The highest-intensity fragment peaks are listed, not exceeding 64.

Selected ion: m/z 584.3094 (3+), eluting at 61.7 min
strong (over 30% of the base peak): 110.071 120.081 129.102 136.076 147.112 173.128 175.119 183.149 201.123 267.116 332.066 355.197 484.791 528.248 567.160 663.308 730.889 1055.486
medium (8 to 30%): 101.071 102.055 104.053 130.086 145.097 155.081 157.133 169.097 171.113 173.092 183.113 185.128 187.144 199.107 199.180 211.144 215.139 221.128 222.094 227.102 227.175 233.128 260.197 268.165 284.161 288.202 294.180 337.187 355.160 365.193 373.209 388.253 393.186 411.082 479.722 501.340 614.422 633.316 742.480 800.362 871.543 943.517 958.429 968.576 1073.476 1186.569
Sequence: ATLSIPLPSAHPEFDR, probability 99%
Modified residues: none
Monoisotopic mass: 1749.9050 Da
Bond coverage: 8 of 15
Organism: Drosophila melanogaster
Residues whose order the peaks leave open: A1-T2, L3-S4, P6-L7, S9-A10, P12-D15
Peak annotations:
102.055  immonium E
110.071  immonium H
120.081  immonium F
145.097  a2
155.081  b2-H2O
173.092  b2
175.119  y1
268.165  b3-H2O
355.197  b4-H2O
373.209  b4
393.186  internal PSAH
479.722  y8++
528.248  y9++
633.316  y11++
663.308  y5
800.362  y6
958.429  y8
1055.486  y9

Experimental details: Sample from Drosophila melanogaster. Proteins were digested with trypsin. Spectra were acquired by HCD fragmentation; the instrument was Q Exactive.